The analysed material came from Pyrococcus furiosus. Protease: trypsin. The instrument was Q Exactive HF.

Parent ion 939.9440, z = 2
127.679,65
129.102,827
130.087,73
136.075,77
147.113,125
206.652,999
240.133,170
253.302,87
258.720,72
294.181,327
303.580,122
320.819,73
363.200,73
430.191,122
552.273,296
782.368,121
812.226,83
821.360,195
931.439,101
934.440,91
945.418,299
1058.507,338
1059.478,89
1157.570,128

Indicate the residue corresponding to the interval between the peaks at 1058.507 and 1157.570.
A gap of 99.063 fits valine (V), residue mass 99.068.

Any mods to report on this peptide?
Nope.

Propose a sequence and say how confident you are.
KEGDEYVIYTEGSNFK
Conf.: firm, 99%
Lower-ranked matches: nothing close

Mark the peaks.
y1-H2O = 129.102 | y9 = 1058.507 | y2 = 294.181 | y8 = 945.418 | y5 = 552.273 | b7 = 821.360 | b2-H2O = 240.133 | y10 = 1157.570 | y1 = 147.113 | b4 = 430.191 | y7 = 782.368 | precursor-NH3++ = 931.439 | b8 = 934.440 | immonium Y = 136.075 | y1-NH3 = 130.087

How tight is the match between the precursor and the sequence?
The error is +2.7 ppm, given a calculated m/z of 939.9414.

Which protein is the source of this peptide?
DNA-directed RNA polymerase subunit Rpo1C (rpo1C, Q8U0M5), residues 238 to 253.

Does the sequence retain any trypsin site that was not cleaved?
The chain stayed uncut after K1, which makes 1.

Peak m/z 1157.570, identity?
m/z 1157.570 represents y10, namely the last 10 residues (VIYTEGSNFK), charge 1+.